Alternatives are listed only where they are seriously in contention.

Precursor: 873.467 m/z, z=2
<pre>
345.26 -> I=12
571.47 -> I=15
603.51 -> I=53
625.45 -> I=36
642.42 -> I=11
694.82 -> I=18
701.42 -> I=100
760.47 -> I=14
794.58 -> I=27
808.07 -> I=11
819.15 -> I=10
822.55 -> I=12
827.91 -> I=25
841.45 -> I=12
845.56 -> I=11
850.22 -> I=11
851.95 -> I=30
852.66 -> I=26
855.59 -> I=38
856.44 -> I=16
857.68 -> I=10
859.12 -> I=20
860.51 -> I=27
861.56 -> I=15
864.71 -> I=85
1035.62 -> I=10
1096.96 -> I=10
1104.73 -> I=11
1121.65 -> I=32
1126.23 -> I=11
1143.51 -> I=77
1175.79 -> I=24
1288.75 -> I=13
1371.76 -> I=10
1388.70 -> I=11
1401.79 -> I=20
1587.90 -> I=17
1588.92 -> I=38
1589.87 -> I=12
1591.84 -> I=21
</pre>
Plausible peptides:
1. [+229.1629]-DIIAC[+57.0215]GFDINK[+229.1629] with a sodium ion in place of a proton (+21.982 Da); the site is not settled - good
Source protein: Tryptophan--tRNA ligase, cytoplasmic (WARS1, P23381)
Identified fragments: 345.26 -> b1; 571.47 -> b3; 603.51 -> y3; 642.42 -> b4; 701.42 -> y10²⁺; 841.45 -> b6-H2O; 864.71 -> p-H2O²⁺; 1104.73 -> y7; 1143.51 -> b8; 1175.79 -> y8; 1288.75 -> y9; 1401.79 -> y10

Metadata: This one is from Homo sapiens. The protease used was trypsin. Mass spectrometer Orbitrap Fusion Lumos, fragmentation CID. The fragment scans are low resolution (about ±0.5 m/z).